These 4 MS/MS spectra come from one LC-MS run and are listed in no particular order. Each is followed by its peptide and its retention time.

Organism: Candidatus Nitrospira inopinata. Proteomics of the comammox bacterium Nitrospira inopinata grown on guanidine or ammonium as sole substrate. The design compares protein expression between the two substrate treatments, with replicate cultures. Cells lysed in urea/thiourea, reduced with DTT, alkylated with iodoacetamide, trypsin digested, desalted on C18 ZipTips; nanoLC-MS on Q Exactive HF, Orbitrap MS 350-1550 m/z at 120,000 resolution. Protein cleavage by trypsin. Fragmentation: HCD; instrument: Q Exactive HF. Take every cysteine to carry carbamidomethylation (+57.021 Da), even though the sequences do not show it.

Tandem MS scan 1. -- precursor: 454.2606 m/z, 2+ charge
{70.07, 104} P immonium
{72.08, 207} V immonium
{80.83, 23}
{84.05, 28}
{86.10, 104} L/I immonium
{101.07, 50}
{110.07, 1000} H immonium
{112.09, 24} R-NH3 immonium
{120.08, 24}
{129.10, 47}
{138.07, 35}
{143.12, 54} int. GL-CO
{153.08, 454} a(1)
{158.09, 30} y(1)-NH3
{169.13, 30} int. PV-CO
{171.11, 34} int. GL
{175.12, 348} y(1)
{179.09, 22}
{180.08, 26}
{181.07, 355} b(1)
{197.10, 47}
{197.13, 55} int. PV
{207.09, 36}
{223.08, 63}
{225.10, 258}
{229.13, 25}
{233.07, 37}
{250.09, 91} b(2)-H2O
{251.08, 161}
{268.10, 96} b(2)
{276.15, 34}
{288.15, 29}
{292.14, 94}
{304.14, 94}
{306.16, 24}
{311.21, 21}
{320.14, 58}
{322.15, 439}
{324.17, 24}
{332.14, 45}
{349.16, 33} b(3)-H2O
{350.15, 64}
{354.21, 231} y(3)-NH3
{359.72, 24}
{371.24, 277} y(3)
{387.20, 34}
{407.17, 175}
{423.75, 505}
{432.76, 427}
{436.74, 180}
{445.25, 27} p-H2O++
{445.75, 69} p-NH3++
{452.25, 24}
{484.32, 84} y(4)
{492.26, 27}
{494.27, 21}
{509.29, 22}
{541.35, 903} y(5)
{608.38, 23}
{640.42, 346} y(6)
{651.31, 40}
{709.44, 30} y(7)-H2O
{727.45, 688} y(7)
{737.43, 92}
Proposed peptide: [Carbamyl]-HSVGLPVR
Reliability: very likely, 90%
RT (min): 20.6

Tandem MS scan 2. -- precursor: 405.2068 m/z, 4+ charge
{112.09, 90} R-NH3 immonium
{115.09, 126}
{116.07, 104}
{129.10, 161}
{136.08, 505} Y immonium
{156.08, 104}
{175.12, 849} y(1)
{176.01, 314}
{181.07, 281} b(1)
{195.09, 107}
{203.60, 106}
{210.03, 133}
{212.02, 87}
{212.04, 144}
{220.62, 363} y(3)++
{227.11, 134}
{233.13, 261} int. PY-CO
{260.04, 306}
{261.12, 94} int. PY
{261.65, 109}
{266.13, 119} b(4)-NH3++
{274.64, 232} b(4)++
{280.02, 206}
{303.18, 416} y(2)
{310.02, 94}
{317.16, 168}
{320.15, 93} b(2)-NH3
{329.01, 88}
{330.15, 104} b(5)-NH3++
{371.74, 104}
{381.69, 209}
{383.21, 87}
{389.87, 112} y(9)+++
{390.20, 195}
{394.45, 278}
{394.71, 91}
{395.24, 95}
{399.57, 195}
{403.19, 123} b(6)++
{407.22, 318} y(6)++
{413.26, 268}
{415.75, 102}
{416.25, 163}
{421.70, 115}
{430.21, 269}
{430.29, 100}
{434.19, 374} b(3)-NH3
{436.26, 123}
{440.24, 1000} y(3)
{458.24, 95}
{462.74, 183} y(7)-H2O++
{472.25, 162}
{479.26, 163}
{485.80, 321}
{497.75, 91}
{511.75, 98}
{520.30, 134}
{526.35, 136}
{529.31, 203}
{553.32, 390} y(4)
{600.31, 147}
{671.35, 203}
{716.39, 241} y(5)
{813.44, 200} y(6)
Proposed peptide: [Carbamyl]-HRNPQEPYIHQR
Reliability: very likely, 85%
Also possible: something else (long shot, 15%)
RT (min): 11.7

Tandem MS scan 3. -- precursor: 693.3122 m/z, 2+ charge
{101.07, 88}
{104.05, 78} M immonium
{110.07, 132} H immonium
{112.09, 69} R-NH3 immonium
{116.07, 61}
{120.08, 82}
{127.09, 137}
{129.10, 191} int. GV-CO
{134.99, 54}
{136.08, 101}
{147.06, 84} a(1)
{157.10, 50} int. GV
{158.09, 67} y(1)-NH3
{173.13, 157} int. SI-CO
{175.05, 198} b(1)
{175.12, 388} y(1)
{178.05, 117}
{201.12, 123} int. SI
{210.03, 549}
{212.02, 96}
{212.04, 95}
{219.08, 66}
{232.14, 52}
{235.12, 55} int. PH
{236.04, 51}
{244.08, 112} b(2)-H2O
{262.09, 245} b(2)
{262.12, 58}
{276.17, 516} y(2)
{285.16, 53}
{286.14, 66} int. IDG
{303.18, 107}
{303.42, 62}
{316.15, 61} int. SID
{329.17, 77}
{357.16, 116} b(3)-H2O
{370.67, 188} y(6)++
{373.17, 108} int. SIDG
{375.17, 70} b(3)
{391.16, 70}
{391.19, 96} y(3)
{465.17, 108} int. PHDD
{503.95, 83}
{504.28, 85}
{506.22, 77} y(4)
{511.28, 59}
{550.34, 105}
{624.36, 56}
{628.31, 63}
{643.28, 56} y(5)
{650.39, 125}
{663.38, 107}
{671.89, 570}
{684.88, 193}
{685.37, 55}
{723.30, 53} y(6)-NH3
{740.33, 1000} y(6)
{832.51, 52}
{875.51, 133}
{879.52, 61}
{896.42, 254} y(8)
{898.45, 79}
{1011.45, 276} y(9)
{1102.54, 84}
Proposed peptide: [Carbamyl]-MSIDGVPHDDTR
Reliability: very likely, 90%
RT (min): 30.5

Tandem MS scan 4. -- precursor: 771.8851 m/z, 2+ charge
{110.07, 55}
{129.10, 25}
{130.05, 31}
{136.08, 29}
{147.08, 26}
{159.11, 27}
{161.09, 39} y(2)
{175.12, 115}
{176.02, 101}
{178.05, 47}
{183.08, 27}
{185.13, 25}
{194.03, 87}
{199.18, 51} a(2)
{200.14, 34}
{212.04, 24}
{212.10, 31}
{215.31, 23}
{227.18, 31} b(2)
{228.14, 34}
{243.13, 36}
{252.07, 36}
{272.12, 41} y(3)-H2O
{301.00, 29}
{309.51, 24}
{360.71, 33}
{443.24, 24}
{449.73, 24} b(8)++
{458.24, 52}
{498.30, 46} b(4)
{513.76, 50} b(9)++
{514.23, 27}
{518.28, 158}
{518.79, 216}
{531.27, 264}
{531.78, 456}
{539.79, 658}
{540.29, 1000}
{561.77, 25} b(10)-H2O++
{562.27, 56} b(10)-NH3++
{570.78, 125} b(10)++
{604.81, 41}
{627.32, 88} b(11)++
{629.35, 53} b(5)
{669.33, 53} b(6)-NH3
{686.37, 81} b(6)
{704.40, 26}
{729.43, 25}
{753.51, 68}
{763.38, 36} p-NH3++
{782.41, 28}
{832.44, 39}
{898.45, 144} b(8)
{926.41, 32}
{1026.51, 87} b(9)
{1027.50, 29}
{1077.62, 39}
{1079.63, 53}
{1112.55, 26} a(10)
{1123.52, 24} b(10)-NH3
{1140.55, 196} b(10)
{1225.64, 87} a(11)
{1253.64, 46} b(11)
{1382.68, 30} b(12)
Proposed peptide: IIRDMGPDQNIEAA
Reliability: near certain, 99%
RT (min): 28.9